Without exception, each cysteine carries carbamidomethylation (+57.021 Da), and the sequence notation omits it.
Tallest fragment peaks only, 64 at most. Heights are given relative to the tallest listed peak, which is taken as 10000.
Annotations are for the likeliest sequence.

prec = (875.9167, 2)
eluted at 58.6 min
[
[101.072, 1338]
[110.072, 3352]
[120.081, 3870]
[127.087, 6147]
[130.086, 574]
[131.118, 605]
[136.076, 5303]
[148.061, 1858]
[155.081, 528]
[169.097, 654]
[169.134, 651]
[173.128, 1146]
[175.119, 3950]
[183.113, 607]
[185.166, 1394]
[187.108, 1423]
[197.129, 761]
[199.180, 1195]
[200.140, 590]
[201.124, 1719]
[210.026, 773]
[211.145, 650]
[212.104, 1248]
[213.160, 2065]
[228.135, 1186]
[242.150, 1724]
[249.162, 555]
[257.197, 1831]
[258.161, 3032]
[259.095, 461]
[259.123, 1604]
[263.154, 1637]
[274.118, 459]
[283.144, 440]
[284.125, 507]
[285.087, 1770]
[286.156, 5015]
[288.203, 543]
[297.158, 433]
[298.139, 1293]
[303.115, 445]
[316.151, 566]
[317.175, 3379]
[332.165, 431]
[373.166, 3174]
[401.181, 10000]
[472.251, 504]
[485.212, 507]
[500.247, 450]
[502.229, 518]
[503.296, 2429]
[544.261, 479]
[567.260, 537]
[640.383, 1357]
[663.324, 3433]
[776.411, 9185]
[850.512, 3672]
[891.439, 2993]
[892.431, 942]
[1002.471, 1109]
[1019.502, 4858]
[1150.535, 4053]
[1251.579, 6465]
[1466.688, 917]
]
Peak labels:
y1 +R	175.119
y2 +I	288.203
y5 +SGA	503.296
y6 +C	663.324
y7 +L	776.411
y8 +D	891.439
y9 +Q	1019.502
y10 +M	1150.535
y11 +T	1251.579
b2 +VW	286.156
b3 +D	401.181
b4 +V	500.247
y9-NH3	1002.471
y10-NH3²⁺	567.260
a2	258.161
int. VT-CO	173.128
int. VT-H2O	183.113
int. VT	201.124
int. GAI	242.150
int. DVT-H2O	298.139
int. DVT	316.151
int. VTM	332.165
int. WDVT	502.229
Q immonium	101.072
Sequence: VWDVTMQDLCSGAIR
Probability correct: 99%
Chemical formula: C74H119N21O24S2
Calculated mass: 1749.8178 Da
Error: +0.6 ppm
Explained intensity: 53%
Cleavages seen: 11 of 14
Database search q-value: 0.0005
From protein: Phosphoribosylformylglycinamidine synthase (Pfas, Q5SUR0)
Residues: 1089-1103
Organism: Mus musculus
Neutral mass: 1749.819 Da
Peptide ends: one end was not made by the enzyme
Residues whose order the peaks leave open: V1-W2, S11-A13

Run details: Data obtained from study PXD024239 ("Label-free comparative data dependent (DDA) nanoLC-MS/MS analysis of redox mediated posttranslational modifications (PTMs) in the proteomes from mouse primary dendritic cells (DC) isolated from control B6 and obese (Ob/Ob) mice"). Species of origin: Mus musculus. The protease here was trypsin. MS/MS acquired on Q Exactive HF.